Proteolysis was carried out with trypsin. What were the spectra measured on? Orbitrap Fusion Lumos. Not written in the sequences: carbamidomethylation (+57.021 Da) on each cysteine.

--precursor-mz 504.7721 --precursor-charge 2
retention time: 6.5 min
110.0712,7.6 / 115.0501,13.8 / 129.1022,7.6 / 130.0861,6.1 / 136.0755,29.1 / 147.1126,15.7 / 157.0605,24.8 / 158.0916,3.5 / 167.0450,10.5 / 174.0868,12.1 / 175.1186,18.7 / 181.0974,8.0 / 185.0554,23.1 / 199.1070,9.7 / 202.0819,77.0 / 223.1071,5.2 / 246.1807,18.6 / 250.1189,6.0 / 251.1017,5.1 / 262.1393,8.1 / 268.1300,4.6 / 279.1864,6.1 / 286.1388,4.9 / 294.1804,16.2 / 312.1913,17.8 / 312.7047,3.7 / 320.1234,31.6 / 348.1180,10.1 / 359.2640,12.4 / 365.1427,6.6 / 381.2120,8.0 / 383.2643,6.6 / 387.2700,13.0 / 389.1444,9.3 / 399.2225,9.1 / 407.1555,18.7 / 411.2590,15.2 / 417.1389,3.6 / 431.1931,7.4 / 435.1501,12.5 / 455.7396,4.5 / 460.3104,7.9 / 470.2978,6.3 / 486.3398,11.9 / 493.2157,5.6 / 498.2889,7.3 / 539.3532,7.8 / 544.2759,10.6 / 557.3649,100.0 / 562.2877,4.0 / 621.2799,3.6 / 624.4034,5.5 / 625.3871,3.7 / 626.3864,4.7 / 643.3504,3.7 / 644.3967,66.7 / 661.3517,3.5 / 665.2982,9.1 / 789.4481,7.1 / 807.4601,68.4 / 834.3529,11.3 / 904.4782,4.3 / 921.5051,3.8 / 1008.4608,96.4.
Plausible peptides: {"SNYSPTIVK": "99%"}
Formula: C45H73N11O15 | Calculated monoisotopic mass: 1007.5288 Da | Share of listed intensity explained: 61% | Neutral mass: 1007.530 Da | Order not fixed by the main ion series: none
Peak assignments: {"129.1022": "y1-H2O", "130.0861": "y1-NH3", "136.0755": "immonium Y", "147.1126": "y1", "174.0868": "a2", "181.0974": "int(PT-H2O)", "185.0554": "b2-NH3", "199.1070": "int(PT)", "202.0819": "b2", "223.1071": "int(YS-CO)", "246.1807": "y2", "251.1017": "int(YS)", "268.1300": "int(SPT-H2O)", "279.1864": "y5++", "286.1388": "int(SPT)", "294.1804": "int(PTI-H2O)", "312.1913": "int(PTI)", "348.1180": "b3-NH3", "359.2640": "y3", "365.1427": "b3", "399.2225": "int(SPTI)", "411.2590": "int(PTIV)", "435.1501": "b4-NH3", "460.3104": "y4", "539.3532": "y5-H2O", "557.3649": "y5", "626.3864": "y6-H2O", "644.3967": "y6", "789.4481": "y7-H2O", "807.4601": "y7", "904.4782": "y8-NH3", "921.5051": "y8"}